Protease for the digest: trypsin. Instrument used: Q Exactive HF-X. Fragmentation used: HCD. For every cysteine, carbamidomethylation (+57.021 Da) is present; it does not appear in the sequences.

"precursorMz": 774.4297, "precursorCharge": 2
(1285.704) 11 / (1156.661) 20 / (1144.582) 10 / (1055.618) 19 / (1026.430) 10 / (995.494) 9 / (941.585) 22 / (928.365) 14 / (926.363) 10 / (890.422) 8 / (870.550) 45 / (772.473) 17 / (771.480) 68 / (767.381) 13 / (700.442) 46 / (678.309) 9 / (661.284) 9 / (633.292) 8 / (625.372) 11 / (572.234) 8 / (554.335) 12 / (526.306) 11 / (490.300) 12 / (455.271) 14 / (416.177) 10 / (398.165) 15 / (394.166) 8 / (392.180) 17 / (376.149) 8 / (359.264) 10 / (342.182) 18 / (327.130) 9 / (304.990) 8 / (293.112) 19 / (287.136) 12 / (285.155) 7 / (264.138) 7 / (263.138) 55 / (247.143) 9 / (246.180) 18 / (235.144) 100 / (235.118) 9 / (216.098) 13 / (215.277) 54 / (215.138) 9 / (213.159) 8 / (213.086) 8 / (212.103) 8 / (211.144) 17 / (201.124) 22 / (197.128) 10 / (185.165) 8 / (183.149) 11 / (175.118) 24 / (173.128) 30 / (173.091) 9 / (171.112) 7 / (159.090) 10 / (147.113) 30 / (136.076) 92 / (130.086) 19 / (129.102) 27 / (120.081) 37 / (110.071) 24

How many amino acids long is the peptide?
14 residues long.

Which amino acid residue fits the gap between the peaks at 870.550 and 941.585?
The gap equals 71.035 and corresponds to alanine (A), which has a residue mass of 71.037.

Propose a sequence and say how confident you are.
1) VYETNAVAPLMIVK: 0.99

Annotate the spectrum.
| m/z | ion |
|---|---|
| 235.14 | a2 |
| 136.08 | imm. Y |
| 771.48 | y7 |
| 263.14 | b2 |
| 700.44 | y6 |
| 870.55 | y8 |
| 147.11 | y1 |
| 129.10 | y1-H2O |
| 941.59 | y9 |
| 1156.66 | y11 |
| 1055.62 | y10 |
| 293.11 | int(YE) |
| 130.09 | y1-NH3 |
| 342.18 | int(PLM) |
| 246.18 | y2 |
| 392.18 | b3 |
| 211.14 | int(PL) |
| 216.10 | int(TN) |
| 287.14 | int(TNA) |
| 490.30 | y4 |
| 554.34 | int(PLMIV) |
| 1285.70 | y12 |
| 183.15 | int(PL-CO) |
| 359.26 | y3 |
| 416.18 | int(ETNA) |
| 678.31 | b6 |
| 661.28 | b6-NH3 |
| 213.16 | int(IV) |
| 185.17 | int(IV-CO) |
| 285.16 | int(NAV) |
| 171.11 | int(AV) |

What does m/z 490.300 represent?
That peak, m/z 490.300, is y4: the last 4 residues (MIVK), charge 1+.

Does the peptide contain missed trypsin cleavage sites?
None present.

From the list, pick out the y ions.
y1, y2, y3, y4, y6, y7, y8, y9, y10, y11 and y12.

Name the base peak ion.
The peak at m/z 235.144 belongs to a2, i.e. the first 2 residues (VY), charge 1+, minus CO.